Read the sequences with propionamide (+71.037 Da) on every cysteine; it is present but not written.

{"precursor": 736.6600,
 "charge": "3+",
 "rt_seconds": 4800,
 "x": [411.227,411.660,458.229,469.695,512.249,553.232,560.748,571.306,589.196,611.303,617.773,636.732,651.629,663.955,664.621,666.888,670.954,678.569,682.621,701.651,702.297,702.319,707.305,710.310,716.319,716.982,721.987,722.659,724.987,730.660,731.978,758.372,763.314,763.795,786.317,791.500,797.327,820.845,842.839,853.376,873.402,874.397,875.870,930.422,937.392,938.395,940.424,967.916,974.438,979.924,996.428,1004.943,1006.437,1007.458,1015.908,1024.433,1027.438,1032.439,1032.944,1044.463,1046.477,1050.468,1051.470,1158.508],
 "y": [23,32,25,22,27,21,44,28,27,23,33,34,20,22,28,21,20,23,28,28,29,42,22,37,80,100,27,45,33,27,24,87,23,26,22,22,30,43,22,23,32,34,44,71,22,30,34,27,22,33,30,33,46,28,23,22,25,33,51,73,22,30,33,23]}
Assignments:
411.227 y3
611.303 y5
758.372 y6
873.402 y7
930.422 y8
1044.463 y9
1158.508 y10
875.870 y15²⁺
458.229 b4
571.306 b5
937.392 b8
1050.468 b9
1027.438 y9-NH3
730.660 p-H2O³⁺
1051.470 b9 13C
Plausible peptides: {"VTEQLIEAINNGDFEAYTK + an iron(III) ion in place of three protons (+52.911 Da) (site open)": "fairly confident"}
Source protein: Calcium/calmodulin-dependent protein kinase type II subunit delta (CAMK2D, Q13557)
Position in protein: 353-371
Organism: Homo sapiens

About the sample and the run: The sample was prepared from Homo sapiens. Recorded for this sample: material: cerebral cortex; clinical group: chronic traumatic encephalopathy; extract: sarkosyl-insoluble fraction. Digestion of the proteins employed trypsin. The experiment used timsTOF Pro as its mass spectrometer.